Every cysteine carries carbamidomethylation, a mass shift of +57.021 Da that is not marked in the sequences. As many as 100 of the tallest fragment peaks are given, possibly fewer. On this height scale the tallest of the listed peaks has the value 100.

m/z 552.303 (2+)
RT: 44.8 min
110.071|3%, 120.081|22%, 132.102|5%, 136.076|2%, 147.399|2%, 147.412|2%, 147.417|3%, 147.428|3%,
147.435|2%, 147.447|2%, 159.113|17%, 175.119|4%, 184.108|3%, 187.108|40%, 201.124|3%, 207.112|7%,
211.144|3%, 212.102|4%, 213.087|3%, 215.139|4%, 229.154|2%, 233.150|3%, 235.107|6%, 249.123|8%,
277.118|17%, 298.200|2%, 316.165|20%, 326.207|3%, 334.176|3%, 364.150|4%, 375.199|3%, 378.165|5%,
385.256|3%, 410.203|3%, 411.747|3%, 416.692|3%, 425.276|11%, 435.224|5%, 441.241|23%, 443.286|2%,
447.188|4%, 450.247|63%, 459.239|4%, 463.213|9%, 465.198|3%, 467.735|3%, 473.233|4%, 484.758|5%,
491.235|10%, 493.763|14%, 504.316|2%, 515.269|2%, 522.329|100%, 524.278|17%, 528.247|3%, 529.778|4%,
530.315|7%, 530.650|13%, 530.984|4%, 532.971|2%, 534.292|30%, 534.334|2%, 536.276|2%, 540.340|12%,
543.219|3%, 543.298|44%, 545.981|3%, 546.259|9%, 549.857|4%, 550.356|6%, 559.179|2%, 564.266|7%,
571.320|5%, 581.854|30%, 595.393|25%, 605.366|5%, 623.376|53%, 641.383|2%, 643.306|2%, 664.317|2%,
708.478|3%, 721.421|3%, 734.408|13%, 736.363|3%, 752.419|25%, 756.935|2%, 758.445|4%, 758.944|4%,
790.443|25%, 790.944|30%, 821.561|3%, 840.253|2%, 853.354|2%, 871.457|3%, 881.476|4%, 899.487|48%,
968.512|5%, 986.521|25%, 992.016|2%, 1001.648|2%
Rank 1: VSFETPPLTI, secure
Mods: none; Chemical formula: C52H82N10O16; Backbone bonds with an ion: 7 of 9; Order taken from the database: V1-S2, P7-L8
Labelled peaks:
ion	m/z
y1	132.102
y2	233.150
y4	443.286
y5	540.340
y6	641.383
b2	187.108
b3	334.176
b5	564.266
b8	871.457
y2-H2O	215.139
y4-H2O	425.276
y5-H2O	522.329
y6-H2O	623.376
y7-H2O	752.419
y8-H2O	899.487
y9-H2O	986.521
b3-H2O	316.165
b5-H2O	546.259
b6-H2O	643.306
a2	159.113
prec-H2O++	543.298
internal SF-CO	207.112
internal PL	211.144
internal SF	235.107
internal FE-CO	249.123
internal FE	277.118
internal SFE	364.150
internal FET	378.165
internal SFET	465.198
immonium F	120.081

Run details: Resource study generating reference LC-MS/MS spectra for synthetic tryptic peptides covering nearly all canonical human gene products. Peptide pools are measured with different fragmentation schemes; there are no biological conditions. Conditions of this sample: run type: standard. Fragmentation used: HCD. The sample consists of synthetic peptides.